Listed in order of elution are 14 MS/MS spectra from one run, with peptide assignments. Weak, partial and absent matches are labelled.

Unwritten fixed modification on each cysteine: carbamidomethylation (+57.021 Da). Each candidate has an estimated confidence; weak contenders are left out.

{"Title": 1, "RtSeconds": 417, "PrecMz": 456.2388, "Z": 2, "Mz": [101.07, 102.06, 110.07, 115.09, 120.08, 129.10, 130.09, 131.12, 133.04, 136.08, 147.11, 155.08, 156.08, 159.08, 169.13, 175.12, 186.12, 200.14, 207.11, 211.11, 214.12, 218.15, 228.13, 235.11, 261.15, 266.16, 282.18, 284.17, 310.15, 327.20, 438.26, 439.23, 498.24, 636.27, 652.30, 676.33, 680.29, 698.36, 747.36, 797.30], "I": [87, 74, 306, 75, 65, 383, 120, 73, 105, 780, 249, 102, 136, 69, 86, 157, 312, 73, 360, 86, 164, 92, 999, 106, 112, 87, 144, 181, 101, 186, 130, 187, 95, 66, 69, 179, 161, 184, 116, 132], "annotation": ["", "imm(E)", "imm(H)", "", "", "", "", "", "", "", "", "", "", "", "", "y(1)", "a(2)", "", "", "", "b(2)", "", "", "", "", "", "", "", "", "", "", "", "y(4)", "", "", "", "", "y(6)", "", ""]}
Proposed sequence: NVTVHEGR (very low)

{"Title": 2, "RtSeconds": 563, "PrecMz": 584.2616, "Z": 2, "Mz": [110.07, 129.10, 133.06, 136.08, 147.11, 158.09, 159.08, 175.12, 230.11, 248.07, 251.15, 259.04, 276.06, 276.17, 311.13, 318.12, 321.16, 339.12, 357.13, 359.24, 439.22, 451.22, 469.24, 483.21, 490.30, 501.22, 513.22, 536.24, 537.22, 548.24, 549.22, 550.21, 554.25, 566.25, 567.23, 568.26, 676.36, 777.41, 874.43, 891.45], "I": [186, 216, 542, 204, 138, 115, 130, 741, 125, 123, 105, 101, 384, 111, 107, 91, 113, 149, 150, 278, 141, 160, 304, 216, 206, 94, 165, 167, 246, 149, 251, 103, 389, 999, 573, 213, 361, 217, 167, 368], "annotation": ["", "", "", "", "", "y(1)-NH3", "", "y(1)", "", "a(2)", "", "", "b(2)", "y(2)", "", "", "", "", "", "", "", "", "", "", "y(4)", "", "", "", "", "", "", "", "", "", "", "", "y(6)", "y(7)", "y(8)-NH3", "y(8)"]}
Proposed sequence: DCNTGETLTR isolated at M+1 (very high)

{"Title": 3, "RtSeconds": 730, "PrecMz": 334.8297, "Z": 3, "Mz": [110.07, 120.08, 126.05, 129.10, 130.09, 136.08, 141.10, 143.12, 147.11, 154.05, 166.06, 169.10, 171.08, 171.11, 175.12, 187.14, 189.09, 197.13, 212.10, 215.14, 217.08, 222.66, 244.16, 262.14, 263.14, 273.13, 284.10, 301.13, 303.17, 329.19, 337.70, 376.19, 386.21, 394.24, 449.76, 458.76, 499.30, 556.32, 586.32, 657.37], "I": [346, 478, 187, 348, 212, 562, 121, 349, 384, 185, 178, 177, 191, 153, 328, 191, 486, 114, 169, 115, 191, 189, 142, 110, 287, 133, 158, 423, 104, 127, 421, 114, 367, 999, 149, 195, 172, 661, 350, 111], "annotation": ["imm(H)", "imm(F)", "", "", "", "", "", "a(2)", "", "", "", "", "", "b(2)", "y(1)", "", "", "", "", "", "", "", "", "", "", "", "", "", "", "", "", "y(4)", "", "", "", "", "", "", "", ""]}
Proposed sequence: GIFDGHGGSR (very low)

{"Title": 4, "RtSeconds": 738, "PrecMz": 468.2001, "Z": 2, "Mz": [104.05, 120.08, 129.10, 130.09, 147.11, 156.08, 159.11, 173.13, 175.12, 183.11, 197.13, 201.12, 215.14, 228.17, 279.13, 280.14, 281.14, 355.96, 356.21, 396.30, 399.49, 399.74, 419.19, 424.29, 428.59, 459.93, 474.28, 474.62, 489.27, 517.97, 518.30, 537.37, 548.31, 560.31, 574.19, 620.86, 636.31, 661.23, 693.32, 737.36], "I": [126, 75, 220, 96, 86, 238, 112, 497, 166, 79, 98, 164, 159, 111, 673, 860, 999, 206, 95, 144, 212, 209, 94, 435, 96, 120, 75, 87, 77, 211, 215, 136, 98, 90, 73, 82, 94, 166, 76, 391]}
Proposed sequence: none found

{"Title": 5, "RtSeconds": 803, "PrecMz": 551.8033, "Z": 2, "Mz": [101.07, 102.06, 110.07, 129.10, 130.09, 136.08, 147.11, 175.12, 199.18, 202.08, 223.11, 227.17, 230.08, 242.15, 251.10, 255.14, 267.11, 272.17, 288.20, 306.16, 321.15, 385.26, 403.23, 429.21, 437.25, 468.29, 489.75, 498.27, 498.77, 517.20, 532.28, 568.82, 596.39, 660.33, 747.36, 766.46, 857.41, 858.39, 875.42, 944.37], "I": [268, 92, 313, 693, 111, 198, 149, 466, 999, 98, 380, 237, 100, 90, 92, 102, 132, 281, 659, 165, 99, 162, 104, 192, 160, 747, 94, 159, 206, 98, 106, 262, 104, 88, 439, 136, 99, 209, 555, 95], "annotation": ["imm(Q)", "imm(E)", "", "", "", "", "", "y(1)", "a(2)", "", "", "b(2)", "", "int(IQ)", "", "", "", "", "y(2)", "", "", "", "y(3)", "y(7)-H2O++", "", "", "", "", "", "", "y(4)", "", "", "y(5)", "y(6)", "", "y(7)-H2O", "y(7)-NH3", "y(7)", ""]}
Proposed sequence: LIQSQEDIR isolated at M+1 (very high)

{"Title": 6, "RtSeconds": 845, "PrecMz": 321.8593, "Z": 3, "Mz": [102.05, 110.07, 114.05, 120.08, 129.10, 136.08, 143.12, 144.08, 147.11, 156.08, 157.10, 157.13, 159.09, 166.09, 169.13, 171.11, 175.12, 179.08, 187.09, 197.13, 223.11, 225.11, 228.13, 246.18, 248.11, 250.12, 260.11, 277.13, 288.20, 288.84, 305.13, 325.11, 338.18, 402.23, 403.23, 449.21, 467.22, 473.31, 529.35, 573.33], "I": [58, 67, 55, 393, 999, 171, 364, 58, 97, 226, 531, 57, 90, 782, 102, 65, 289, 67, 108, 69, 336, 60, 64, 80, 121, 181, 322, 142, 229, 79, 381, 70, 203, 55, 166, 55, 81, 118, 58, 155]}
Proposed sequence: unknown

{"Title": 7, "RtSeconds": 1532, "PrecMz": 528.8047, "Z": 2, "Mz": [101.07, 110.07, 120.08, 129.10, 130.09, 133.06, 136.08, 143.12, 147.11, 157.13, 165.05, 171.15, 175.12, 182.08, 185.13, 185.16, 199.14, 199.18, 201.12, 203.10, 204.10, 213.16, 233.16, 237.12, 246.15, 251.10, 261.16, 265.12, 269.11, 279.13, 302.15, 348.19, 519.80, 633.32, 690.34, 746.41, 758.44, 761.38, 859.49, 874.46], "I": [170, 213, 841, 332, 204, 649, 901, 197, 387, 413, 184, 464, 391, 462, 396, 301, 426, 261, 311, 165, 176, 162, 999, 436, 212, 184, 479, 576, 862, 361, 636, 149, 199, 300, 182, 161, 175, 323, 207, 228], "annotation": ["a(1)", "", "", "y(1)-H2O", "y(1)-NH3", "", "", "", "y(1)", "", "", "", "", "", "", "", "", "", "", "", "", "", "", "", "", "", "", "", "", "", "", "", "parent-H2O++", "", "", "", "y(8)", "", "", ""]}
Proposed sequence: QAVADVAAAIK (low)

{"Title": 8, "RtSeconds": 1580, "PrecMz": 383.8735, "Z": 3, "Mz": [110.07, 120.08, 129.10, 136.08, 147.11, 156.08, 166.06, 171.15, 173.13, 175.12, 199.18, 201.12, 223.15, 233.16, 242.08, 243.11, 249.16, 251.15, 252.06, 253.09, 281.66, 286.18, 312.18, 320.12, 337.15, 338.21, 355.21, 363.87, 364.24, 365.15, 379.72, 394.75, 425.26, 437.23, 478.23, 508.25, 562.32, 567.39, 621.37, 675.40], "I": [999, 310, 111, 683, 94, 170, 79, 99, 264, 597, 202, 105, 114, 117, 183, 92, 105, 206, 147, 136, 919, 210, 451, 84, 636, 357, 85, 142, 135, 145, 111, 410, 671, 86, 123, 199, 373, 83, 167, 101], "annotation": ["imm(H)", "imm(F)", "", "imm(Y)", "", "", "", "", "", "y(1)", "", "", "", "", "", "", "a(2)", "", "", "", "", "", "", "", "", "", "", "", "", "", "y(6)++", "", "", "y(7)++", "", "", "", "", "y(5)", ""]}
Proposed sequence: YIDHSFVLR (moderate)

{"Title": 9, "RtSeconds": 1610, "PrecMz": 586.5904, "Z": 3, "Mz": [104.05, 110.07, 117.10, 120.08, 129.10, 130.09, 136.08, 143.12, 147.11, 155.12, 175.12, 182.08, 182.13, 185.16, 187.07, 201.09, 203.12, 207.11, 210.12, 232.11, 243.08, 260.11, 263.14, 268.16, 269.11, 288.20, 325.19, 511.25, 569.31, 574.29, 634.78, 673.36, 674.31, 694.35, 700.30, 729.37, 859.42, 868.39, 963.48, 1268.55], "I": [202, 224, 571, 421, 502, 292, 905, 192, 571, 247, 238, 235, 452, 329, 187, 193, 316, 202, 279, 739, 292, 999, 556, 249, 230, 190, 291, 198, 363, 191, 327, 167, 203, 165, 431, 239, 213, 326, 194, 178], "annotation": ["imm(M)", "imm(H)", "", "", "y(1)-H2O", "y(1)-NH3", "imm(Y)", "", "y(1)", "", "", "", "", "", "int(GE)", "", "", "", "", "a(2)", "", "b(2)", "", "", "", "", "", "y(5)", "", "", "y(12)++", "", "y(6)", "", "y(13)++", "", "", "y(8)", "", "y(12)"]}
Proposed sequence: VCVMGEDVGHYGGSYK (high)

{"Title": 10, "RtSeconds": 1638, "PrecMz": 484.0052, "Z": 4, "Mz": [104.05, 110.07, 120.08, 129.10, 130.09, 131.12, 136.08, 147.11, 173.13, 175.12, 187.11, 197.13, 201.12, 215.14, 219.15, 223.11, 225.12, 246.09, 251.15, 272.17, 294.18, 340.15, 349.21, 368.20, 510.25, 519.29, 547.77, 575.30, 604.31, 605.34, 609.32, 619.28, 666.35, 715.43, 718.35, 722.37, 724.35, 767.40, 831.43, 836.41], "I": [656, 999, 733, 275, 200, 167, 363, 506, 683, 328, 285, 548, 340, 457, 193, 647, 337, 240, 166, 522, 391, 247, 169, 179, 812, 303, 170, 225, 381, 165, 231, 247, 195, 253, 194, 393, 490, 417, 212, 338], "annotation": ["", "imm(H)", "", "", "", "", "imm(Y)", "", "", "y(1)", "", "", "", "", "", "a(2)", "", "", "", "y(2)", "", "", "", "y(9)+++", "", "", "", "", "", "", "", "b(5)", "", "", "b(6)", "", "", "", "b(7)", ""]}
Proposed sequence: YSRPDVLHLTVNEHPR (moderate); alternatively TLINCTRMGLLNVEGNK (very low)
The evidence is split between these peptides.

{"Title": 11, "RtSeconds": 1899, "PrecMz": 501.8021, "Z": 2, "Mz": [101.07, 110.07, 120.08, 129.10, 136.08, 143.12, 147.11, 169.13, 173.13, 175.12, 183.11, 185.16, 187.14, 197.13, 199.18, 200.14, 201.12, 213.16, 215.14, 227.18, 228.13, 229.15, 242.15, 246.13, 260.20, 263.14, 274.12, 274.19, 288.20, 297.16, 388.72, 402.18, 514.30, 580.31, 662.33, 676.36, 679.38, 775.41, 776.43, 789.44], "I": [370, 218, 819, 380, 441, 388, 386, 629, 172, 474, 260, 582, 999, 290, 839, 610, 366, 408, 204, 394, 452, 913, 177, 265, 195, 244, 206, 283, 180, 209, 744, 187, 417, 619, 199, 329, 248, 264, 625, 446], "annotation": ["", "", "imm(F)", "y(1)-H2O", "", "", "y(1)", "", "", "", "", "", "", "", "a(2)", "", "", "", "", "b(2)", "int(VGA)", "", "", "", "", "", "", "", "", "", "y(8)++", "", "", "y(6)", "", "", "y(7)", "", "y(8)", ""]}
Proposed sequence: ILPVGAASFK (moderate)

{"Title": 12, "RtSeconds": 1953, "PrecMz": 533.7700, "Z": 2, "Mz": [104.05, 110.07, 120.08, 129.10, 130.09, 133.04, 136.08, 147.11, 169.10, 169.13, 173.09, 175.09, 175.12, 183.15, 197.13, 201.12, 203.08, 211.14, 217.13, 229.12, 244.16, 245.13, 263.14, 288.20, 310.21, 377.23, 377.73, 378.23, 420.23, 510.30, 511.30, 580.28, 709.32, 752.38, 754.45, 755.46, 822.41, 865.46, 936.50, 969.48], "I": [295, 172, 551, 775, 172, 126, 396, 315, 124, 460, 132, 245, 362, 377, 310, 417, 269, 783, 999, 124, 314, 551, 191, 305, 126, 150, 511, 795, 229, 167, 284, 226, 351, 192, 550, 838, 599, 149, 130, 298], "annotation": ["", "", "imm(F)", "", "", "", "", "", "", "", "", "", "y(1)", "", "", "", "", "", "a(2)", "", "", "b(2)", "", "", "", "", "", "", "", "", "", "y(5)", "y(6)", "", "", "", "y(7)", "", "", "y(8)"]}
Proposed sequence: PFLESFGNR (very high)

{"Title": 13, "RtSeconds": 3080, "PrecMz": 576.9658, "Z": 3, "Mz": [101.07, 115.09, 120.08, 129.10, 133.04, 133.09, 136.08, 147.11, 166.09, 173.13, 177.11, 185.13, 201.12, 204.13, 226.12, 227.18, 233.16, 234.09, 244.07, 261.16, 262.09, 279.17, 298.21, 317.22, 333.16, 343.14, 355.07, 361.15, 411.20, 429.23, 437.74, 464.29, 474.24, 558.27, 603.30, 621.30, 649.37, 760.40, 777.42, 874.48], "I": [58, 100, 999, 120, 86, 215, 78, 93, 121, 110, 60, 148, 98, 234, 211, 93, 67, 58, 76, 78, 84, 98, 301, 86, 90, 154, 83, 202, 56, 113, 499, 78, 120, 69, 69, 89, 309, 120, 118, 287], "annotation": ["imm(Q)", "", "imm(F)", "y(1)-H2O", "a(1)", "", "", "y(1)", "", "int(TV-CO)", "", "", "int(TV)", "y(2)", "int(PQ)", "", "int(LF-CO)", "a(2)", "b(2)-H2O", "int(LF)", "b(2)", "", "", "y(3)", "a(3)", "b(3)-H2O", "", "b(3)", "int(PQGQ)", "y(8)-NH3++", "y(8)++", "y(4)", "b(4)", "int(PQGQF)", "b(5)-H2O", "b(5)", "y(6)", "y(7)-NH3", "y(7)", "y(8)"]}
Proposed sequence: CTVLFFSPQGQFLGK (very high)

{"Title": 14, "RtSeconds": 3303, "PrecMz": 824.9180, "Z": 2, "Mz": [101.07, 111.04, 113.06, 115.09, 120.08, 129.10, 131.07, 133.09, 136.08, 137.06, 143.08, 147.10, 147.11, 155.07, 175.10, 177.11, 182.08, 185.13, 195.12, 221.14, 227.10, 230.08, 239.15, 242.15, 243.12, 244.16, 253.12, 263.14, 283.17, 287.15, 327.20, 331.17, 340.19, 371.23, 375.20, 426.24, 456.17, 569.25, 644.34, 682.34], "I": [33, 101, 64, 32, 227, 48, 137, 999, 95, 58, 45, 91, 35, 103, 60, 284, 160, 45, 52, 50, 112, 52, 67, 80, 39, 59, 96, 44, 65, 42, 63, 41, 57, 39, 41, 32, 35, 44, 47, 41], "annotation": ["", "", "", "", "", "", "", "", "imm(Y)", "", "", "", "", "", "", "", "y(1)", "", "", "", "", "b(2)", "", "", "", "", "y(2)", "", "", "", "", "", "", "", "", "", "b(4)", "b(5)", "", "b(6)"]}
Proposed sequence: NDPEILAMTNLIAAY (high)

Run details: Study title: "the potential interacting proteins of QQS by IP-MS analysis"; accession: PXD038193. Sample organism: Arabidopsis thaliana. Experimental condition: material: anthers; time: flower stage 12-15; genotype: QQS overexpression (35S:QQS-Flag); extract: anti-FLAG immunoprecipitation. Digestion protease: trypsin. The instrument in this experiment was LTQ; ions were fragmented by HCD.